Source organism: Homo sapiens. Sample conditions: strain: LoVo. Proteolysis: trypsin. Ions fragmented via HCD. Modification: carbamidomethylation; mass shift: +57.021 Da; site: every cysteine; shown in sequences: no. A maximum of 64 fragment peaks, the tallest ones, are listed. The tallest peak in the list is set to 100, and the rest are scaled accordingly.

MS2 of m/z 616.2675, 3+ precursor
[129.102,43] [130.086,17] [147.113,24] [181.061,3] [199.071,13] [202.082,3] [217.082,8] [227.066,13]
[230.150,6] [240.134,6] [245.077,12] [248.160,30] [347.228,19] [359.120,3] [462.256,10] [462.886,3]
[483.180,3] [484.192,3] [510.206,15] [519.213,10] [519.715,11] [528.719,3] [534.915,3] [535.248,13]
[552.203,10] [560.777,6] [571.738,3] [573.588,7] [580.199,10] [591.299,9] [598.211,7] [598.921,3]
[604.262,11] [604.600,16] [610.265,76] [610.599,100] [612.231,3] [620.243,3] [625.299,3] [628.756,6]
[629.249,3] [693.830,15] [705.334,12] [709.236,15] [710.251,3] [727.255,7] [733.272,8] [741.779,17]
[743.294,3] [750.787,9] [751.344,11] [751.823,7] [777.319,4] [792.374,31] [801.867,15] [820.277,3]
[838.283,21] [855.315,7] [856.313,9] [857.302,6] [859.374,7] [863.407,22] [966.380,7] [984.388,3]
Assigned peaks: 129.102 = y1-H2O+, 130.086 = y1-NH3+, 147.113 = y1+, 202.082 = SN internal, 217.082 = a2+, 227.066 = b2-H2O+, 230.150 = y2-H2O+, 245.077 = b2+, 248.160 = y2+, 347.228 = y3+, 359.120 = NED internal, 462.256 = y4+, 483.180 = TDHE internal, 484.192 = b8-NH3++, 519.213 = b9-H2O++, 519.715 = b9-H2O++ isotope, 534.915 = y14+++, 560.777 = y10++, 571.738 = b10++, 580.199 = b5-H2O+, 591.299 = y5+, 598.211 = b5+, 610.265 = p-H2O+++, 610.599 = p-NH3+++, 620.243 = b11-NH3++, 625.299 = y11++, 628.756 = b11++, 693.830 = y12++, 705.334 = y6+, 709.236 = b6-H2O+, 727.255 = b6+, 741.779 = b13-H2O++, 750.787 = b13++, 751.344 = y13++, 792.374 = y7+, 801.867 = y14++, 838.283 = b7-H2O+, 859.374 = y15++, 863.407 = y8+, 966.380 = b8-H2O+, 984.388 = b8+
Proposed peptide: EDTDHEEKASNEDVTK
How sure: high
Mods: none; Calculated mass: 1845.7864 Da; Precursor mass error: -3.1 ppm; Source protein: PC4 and SFRS1-interacting protein (PSIP1, O75475); Species: Homo sapiens; Precursor neutral mass: 1845.781 Da; Order taken from the database: E7-K8